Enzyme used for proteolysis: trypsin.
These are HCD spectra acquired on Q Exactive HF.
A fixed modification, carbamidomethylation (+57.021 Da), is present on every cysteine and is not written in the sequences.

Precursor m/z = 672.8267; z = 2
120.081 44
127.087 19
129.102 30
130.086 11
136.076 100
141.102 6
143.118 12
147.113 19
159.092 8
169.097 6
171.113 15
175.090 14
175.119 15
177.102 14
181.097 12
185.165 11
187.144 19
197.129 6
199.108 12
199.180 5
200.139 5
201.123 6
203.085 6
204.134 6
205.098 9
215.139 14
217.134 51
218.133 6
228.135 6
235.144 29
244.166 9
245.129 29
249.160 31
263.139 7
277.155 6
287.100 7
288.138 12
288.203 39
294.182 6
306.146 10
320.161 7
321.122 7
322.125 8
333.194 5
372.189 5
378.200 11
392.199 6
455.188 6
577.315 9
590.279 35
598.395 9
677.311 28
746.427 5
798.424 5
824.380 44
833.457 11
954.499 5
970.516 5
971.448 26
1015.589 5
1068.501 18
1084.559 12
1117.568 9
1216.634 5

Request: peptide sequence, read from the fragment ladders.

The 2+ precursor ion, m/z 672.8267, has neutral mass 1343.639 Da.

y series, read from the C-terminus, beginning at water plus a proton (19.018):
y1 147.113: +128.095 = K
y2 204.134: +57.021 = G
y4 378.200: +174.066 = a gap consistent with S + S
y6 590.279: +212.079 = perhaps D + P (order unknown)
y7 677.311: +87.032 = S
y8 824.380: +147.069 = F
y9 971.448: +147.068 = F
y10 1068.501: +97.053 = P
The whole peptide (MH+) lies 276.15 above the last y ion, matching perhaps L/I + Y (order unknown)

Result: (276.15 Da)PFFS(212.079 Da)(174.066 Da)GK, incomplete where a mass is shown.

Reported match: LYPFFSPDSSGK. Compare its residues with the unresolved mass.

276.15: LY, 276.147 by calculation
212.079: PD, 212.080 by calculation
174.066: SS, 174.064 by calculation
Its calculated mass is 1343.640 Da, and the precursor gives 1343.639.

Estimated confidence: firm
Fragment annotation:
mz,ion
147.113,y(1)
204.134,y(2)
378.200,y(4)
590.279,y(6)
677.311,y(7)
824.380,y(8)
971.448,y(9)
1068.501,y(10)
277.155,b(2)
129.102,y(1)-H2O
130.086,y(1)-NH3
249.160,a(2)
392.199,internal PFF
120.081,imm(F)
136.076,imm(Y)